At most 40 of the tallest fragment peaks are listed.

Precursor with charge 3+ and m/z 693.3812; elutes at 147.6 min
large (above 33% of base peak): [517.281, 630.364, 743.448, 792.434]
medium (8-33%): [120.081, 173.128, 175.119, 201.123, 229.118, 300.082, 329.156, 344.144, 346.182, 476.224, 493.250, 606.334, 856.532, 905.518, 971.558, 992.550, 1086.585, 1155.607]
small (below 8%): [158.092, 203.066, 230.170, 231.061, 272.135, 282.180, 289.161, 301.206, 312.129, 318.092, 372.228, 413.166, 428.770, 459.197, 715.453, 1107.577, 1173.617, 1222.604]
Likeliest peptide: (+229.16)-ATDLLLDDSLVSLFGNR
Est. probability: 0.99
Formula: C89[13C]4H153N22[15N]O30; Calculated monoisotopic mass: 2077.1258 Da; Mass error: -1.9 ppm; Bonds covered: 14 of 16; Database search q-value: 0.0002; Protein's organism: Mus musculus; Precursor neutral mass: 2077.122 Da; Residues the ladder does not order: T2-D3, V11-S12
What each peak is: {"120.081": "Imm-F", "158.092": "y1-NH3", "173.128": "int SL-CO", "175.119": "y1", "201.123": "int SL", "203.066": "int DS", "229.118": "int DL", "230.170": "intact tag", "231.061": "int DD", "272.135": "y2-NH3", "289.161": "y2", "300.082": "int DDS-H2O", "301.206": "b1", "318.092": "int DDS", "329.156": "y3-NH3", "344.144": "int LDD", "346.182": "y3", "476.224": "y4-NH3", "493.250": "y4", "517.281": "b3", "606.334": "y5", "630.364": "b4", "715.453": "a5", "743.448": "b5", "792.434": "y7", "856.532": "b6", "905.518": "y8", "971.558": "b7", "992.550": "y9", "1086.585": "b8", "1107.577": "y10", "1155.607": "b9-H2O", "1173.617": "b9", "1222.604": "y11"}

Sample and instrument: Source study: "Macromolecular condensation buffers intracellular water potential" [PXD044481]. Source species: Mus musculus. The sample: material: primary lung fibroblasts; tmt channels: control, hypoosmotic, hyperosmotic, low temperature, high temperature (duplicates) mixed in one run. The peptides result from digestion with trypsin. Instrument: Q Exactive, HCD.